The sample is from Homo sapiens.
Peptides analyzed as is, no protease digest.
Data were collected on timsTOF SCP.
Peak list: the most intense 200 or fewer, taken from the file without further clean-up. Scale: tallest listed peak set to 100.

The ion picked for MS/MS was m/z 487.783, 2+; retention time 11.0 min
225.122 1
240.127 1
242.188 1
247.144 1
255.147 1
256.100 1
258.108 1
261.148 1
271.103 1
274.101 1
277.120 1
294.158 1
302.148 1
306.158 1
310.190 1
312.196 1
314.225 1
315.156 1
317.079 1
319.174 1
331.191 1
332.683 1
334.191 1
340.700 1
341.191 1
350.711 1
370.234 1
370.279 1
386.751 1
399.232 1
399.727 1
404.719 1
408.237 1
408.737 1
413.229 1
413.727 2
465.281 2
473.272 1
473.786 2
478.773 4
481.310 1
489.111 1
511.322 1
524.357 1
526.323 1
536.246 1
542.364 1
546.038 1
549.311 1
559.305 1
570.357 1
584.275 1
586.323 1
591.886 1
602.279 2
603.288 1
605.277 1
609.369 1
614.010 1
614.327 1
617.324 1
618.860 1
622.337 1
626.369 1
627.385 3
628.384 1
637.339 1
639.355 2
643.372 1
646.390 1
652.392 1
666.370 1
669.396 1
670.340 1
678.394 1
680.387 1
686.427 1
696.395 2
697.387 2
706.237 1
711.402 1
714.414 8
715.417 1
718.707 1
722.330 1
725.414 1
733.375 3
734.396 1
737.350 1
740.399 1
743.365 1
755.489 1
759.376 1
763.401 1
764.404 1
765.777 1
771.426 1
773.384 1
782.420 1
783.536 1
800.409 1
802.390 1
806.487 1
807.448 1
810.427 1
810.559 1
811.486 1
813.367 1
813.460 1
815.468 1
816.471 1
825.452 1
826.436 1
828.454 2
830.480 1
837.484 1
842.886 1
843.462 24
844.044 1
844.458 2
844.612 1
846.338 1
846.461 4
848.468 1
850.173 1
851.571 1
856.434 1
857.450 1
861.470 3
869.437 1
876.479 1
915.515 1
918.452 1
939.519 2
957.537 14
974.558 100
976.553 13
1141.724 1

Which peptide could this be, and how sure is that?
KLKAEGSEI 0.98

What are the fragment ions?
- 242.19: b2
- 258.11: AEG internal
- 261.15: y2
- 274.10: EGS internal
- 370.28: b3
- 413.23: b8-H2O²⁺
- 478.77: p-H2O²⁺
- 542.36: a5
- 570.36: b5
- 605.28: y6
- 609.37: b6-H2O
- 627.39: b6
- 628.38: b6 13C
- 686.43: a7
- 697.39: b7-NH3
- 714.41: b7
- 715.42: b7 13C
- 733.38: y7
- 815.47: a8
- 816.47: a8 13C
- 825.45: b8-H2O
- 826.44: b8-NH3
- 828.45: y8-H2O
- 843.46: b8
- 844.46: b8 13C
- 846.46: y8
- 974.56: p